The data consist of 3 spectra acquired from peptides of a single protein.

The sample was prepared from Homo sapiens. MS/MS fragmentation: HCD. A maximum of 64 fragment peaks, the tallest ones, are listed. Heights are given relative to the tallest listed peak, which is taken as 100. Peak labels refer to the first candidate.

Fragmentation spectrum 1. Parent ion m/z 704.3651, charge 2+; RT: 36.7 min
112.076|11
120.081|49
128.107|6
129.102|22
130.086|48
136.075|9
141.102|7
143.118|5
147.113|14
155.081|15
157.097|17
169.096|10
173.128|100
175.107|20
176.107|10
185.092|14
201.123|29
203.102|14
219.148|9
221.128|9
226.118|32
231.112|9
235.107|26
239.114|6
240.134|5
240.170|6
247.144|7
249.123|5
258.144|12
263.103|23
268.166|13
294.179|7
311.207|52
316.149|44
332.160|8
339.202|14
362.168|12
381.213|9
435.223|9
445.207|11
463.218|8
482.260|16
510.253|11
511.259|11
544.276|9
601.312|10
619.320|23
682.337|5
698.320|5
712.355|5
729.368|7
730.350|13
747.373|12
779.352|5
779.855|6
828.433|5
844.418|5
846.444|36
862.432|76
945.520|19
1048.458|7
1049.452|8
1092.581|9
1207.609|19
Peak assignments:
- 173.128: a2
- 120.081: Imm-F
- 130.086: y1-NH3
- 316.149: b3
- 846.444: y7
- 201.123: b2
- 235.107: SF internal
- 619.320: y5
- 263.103: DF internal
- 129.102: y1-H2O
- 1207.609: y10
- 945.520: y8
- 482.260: y4
- 147.113: y1
- 730.350: y6-NH3
- 362.168: VDF internal
- 747.373: y6
- 445.207: b4-H2O
- 601.312: y5-H2O
- 381.213: y3
- 544.276: b5-H2O
- 219.148: FV-CO internal
- 1092.581: y9
- 435.223: a4
- 463.218: b4
- 294.179: y2
- 729.368: y6-H2O
- 247.144: FV internal
- 239.114: HT internal
- 828.433: y7-H2O
Best match: TVDFVVQHTSFK (confident)

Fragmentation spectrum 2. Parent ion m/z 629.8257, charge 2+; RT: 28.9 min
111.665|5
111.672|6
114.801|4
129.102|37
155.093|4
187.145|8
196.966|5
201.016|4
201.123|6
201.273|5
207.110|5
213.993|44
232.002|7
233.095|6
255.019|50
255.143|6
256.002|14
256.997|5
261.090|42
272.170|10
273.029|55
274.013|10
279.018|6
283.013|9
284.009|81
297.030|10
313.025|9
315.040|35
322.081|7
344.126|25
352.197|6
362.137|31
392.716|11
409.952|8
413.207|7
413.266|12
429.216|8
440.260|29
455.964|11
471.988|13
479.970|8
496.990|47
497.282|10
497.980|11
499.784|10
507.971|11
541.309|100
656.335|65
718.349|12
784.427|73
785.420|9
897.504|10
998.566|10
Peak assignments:
- 541.309: y5
- 784.427: y7
- 656.335: y6
- 261.090: b2
- 362.137: b3
- 440.260: y4
- 344.126: b3-H2O
- 718.349: b6
- 392.716: y7++
- 499.784: y9++
- 897.504: y8
- 998.566: y9
- 272.170: y2
- 233.095: a2
- 255.143: y2-NH3
Best match: METLKDTPAPR (confident)

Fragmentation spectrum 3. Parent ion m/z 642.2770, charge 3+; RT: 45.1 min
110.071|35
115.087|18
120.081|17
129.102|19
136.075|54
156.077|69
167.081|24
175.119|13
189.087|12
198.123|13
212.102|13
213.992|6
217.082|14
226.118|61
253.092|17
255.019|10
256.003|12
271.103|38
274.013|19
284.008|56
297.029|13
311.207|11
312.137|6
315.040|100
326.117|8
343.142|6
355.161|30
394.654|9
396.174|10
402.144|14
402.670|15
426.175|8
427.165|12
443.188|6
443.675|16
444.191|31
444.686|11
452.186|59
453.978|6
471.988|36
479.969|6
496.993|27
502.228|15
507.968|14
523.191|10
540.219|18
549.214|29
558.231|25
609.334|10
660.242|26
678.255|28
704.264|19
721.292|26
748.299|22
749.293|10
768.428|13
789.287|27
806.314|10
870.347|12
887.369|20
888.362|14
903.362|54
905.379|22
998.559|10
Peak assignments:
- 156.077: y1
- 226.118: PQ internal
- 452.186: y7++
- 903.362: y7
- 136.075: Imm-Y
- 271.103: y2
- 110.071: Imm-H
- 444.191: b4
- 355.161: PQE internal
- 549.214: y4
- 678.255: y5
- 789.287: y6-NH3
- 660.242: y5-H2O
- 721.292: b6
- 558.231: b5
- 748.299: PQEFMD internal
- 905.379: b8-H2O
- 704.264: b6-NH3
- 540.219: b5-H2O
- 120.081: Imm-F
- 253.092: y2-H2O
- 443.675: y7-NH3++
- 502.228: PQEF internal
- 402.144: y3
- 198.123: PQ-CO internal
- 212.102: b2
- 427.165: b4-NH3
- 806.314: y6
- 394.654: y6-H2O++
- 326.117: b3-NH3
- 343.142: b3
Best match: NPMTNYTTVPQEFMDH (confident)

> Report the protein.
Sulfotransferase 1A1 (SULT1A1, P50225).

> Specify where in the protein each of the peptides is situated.
METLKDTPAPR (93-103), TVDFVVQHTSFK (219-230), NPMTNYTTVPQEFMDH (235-250).

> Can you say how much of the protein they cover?
Covered: 39 of 295 residues = 13%.